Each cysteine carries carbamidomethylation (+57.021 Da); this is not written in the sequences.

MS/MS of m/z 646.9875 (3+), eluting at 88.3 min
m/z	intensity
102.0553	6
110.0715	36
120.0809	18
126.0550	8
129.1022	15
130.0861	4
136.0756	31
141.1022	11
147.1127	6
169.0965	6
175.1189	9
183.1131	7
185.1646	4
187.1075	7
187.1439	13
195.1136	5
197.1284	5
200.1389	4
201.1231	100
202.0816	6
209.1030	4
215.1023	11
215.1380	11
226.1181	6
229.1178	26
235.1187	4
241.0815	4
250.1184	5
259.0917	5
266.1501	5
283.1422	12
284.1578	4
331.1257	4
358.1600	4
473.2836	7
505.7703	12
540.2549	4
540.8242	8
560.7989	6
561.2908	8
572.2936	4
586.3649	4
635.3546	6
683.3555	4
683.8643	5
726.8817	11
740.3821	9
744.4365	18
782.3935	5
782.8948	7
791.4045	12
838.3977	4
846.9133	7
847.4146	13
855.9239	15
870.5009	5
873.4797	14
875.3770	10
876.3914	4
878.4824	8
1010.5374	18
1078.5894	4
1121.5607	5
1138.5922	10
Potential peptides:
1. DLEESNIQHEGTLANLR: high
Molecular formula: C80H131N25O31 | Calculated mass: 1937.9443 Da | Mass error: -1.9 ppm | Cleavages seen: 10 of 16 | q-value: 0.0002
Interpreted peaks:
m/z 102.0553: E immonium
m/z 110.0715: H immonium
m/z 175.1189: y1
m/z 187.1439: internal TL-CO
m/z 197.1284: internal TL-H2O
m/z 201.1231: a2
m/z 202.0816: internal SN
m/z 215.1380: internal TL
m/z 229.1178: b2
m/z 241.0815: internal EE-H2O
m/z 259.0917: internal EE
m/z 331.1257: internal ESN
m/z 358.1600: b3
m/z 473.2836: y4
m/z 505.7703: y9++
m/z 560.7989: y10-H2O++
m/z 561.2908: y10-NH3++
m/z 586.3649: y5
m/z 726.8817: y13++
m/z 744.4365: y7
m/z 782.3935: y14-H2O++
m/z 782.8948: y14-NH3++
m/z 791.4045: y14++
m/z 846.9133: y15-H2O++
m/z 847.4146: y15-NH3++
m/z 855.9239: y15++
m/z 873.4797: y8
m/z 1010.5374: y9
m/z 1121.5607: y10-NH3
m/z 1138.5922: y10

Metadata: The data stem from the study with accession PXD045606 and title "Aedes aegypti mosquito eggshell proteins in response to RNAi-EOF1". Species of origin: Aedes aegypti aegypti. Recorded for this sample: material: eggshell from mature ovarian follicles; extract: 6 M guanidine hydrochloride extraction, gel band; time: 4 days after blood meal. Proteolysis was carried out with trypsin. Source instrument: Q Exactive Plus.